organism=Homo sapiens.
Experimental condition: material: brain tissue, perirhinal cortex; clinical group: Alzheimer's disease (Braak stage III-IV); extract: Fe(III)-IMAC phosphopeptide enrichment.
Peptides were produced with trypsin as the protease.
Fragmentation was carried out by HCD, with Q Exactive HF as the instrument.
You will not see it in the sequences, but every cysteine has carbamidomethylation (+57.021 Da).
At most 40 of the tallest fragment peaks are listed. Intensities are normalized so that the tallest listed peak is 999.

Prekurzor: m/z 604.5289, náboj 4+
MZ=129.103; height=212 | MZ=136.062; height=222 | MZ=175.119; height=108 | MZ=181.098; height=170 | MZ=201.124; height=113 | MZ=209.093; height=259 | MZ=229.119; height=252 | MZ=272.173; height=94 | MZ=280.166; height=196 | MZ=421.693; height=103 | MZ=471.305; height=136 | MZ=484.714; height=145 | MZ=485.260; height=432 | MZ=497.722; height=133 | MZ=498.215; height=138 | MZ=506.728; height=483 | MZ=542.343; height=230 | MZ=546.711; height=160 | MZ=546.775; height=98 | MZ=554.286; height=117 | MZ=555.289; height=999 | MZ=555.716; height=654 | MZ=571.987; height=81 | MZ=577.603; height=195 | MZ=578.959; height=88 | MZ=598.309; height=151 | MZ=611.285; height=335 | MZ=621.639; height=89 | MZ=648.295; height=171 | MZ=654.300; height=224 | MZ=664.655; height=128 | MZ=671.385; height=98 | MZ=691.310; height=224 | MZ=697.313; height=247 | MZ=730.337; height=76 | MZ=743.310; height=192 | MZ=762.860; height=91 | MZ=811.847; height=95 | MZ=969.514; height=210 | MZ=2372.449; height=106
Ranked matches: {"EPVEETDRPS[+79.9663]PEPSNEAAKPR": "very strong, 98%"}
Mods: phosphorylation on S10; Molecular formula: C97H156N29O41P; Precursor error: +4.7 ppm; Intensity explained: 34%; Backbone bonds with an ion: 12 of 20; Source protein: Opioid growth factor receptor-like protein 1 (OGFRL1, Q5TC84); Protein's organism: Homo sapiens; Residues whose order the peaks leave open: E1-V3, D7-R8, P9-S10, P11-E12, P13-N15, A18-K19
Ion assignments:
175.119  y1
209.093  b2-H2O
272.173  y2
471.305  y4
485.260  y9++
542.343  y5
577.603  y15+++
598.309  y11++
611.285  y16+++
654.300  y17+++
671.385  y6
697.313  y18+++
730.337  y13++
969.514  y9